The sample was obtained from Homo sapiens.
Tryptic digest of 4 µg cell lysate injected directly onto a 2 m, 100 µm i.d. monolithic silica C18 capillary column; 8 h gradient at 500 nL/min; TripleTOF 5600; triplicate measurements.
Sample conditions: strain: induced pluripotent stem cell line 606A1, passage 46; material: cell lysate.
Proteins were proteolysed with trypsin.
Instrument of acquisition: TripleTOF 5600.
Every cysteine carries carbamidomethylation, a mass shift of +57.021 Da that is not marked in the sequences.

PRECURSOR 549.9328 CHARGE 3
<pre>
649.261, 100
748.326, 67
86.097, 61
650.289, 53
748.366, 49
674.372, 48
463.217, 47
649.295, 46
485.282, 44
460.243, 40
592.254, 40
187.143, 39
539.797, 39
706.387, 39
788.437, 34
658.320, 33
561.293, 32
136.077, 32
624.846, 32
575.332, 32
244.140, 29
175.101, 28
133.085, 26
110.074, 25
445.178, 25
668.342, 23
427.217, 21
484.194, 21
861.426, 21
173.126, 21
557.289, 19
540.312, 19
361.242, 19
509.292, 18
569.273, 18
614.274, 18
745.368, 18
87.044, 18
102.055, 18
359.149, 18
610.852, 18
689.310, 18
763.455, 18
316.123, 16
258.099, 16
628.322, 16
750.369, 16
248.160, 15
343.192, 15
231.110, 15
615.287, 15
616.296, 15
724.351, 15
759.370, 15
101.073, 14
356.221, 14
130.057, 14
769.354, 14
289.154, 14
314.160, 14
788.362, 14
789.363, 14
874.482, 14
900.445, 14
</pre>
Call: TAAVWEEIVGESNDK (confidence 90%)
PTMs: none; Error: -1.3 ppm; Bond coverage: 6 of 14; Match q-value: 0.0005; Protein: Nucleoporin SEH1 (SEH1L, Q96EE3); Residues: 82-96; Precursor neutral mass: 1646.777 Da
Peak identities:
86.097 imm. L/I
102.055 imm. E
343.192 b4
463.217 y4
592.254 y5
658.320 b6
769.354 b7-H2O
861.426 y8
900.445 b8